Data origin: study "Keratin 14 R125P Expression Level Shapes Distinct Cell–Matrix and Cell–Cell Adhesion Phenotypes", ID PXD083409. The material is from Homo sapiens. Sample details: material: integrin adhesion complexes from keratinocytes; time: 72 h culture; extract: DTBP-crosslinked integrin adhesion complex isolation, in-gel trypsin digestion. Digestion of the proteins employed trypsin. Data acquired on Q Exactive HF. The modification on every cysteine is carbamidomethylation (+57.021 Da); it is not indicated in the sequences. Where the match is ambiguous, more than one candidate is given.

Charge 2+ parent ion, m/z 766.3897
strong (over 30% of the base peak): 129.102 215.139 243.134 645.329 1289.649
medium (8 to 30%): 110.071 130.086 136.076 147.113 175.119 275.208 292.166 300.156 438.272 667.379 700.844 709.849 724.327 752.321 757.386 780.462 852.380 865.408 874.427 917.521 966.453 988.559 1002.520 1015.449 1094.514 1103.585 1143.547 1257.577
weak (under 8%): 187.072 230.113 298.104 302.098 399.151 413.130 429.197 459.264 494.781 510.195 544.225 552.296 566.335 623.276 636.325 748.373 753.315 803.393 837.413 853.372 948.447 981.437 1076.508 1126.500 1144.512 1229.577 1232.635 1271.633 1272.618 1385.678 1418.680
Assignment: LEGEDAHLTQYKK (0.99)
Modifications: none; Theoretical neutral mass: 1530.7678 Da; Intensity explained: 86%; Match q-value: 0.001; Protein: Keratin, type I cytoskeletal 17 (KRT17, Q04695); Position in protein: 388-400; Organism: Homo sapiens; Neutral mass: 1530.765 Da
Assignments:
y1-H2O 129.10
a2 215.14
y11(2+) 645.33
y11 1289.65
b2 243.13
y1 147.11
y7 917.52
y5 667.38
y6 780.46
y12(2+) 709.85
y2 275.21
b7 752.32
b11 1257.58
y8 988.56
y9 1103.59
a7 724.33
y1-NH3 130.09
b10 1094.51
imm(Y) 136.08
b8 865.41
y12-H2O(2+) 700.84
prec-H2O(2+) 757.39
int YK 292.17
imm(H) 110.07
y3 438.27
b9 966.45
b3 300.16
y9(2+) 552.30
y12 1418.68
int EG 187.07
y7(2+) 459.26
b10-H2O 1076.51
y11-NH3 1272.62
y4 566.34
b12 1385.68
b9-H2O 948.45
y8(2+) 494.78
a8 837.41
a11 1229.58
int GED 302.10
y10 1232.64
y11-H2O 1271.63
int TQ 230.11
b5 544.23
y11-H2O(2+) 636.33
b4 429.20